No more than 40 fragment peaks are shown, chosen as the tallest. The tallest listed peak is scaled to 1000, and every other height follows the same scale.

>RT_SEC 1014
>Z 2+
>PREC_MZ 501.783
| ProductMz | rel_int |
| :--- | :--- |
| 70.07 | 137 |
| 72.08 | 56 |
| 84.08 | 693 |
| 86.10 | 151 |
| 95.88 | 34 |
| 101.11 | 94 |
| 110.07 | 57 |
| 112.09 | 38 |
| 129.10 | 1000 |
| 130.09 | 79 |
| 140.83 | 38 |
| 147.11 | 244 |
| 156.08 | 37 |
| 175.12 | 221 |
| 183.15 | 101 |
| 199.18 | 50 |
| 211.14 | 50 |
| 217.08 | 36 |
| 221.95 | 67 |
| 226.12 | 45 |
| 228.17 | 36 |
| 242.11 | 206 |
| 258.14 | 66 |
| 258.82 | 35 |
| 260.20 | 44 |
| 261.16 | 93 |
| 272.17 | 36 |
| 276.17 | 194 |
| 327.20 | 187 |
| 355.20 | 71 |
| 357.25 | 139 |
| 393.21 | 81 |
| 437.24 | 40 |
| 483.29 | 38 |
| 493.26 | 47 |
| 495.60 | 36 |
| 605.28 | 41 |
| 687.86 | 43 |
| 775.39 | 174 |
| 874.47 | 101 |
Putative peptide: KVGISQENK - almost certain, 99%
Mods: none
Molecular formula: C42H75N13O15
Bond coverage: 5 of 8
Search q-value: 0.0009
Protein: PSME3-interacting protein (PSME3IP1, Q9GZU8)
Protein positions: 121-129
Measured neutral mass: 1001.551 Da
Labelled peaks:
mz,ion
129.10,y1-H2O
84.08,imm(K-NH3)
147.11,y1
775.39,y7
86.10,imm(L/I)
874.47,y8
101.11,a1
261.16,y2
130.09,y1-NH3
258.14,internal GIS
72.08,imm(V)
211.14,b2-NH3
493.26,precursor-NH3 2+
605.28,y5
228.17,b2

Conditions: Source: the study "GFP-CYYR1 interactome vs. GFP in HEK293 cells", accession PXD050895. The sample under study is from Homo sapiens. Sample details: strain: HEK293; material: cell lysate; extract: GFP-Trap affinity pull-down. Protease used: trypsin. Instrument used: Q Exactive HF-X. Fragmentation used: HCD.